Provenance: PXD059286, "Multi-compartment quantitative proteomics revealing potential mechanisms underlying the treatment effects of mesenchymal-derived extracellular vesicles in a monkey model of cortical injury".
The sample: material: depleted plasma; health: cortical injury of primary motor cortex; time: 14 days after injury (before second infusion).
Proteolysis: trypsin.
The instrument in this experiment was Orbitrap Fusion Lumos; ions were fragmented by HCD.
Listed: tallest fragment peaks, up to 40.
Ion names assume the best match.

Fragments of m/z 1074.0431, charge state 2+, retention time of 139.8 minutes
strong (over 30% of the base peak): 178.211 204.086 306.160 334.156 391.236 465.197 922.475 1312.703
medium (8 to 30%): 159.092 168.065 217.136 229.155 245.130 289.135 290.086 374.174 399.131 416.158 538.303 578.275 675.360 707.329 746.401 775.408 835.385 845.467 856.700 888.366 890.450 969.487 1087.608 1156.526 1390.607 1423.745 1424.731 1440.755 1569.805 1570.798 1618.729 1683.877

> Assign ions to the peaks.
y11 (1312.703), b2 (334.156), a2 (306.160), b3 (465.197), y3 (391.236), y12-NH3 (1423.745), immonium W (159.092), y13 13C (1570.798), ML internal (245.130), y13 (1569.805), y6 (746.401), y5 (675.360), y12 (1440.755), ML-CO internal (217.136), y7 (845.467), y4 (538.303), b4 (578.275), MLE internal (374.174), b6 (835.385), b5 (707.329)

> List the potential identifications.
WFMLEQPEIQVAHFPFK (confidence 99%)

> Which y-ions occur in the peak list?
y3, y4, y5, y6, y7, y11, y12 and y13.

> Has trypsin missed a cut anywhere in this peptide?
Zero missed sites.

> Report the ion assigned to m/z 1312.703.
m/z 1312.703 corresponds to y11, i.e. the last 11 residues (PEIQVAHFPFK), charge 1+.

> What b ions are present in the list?
b2, b3, b4, b5 and b6.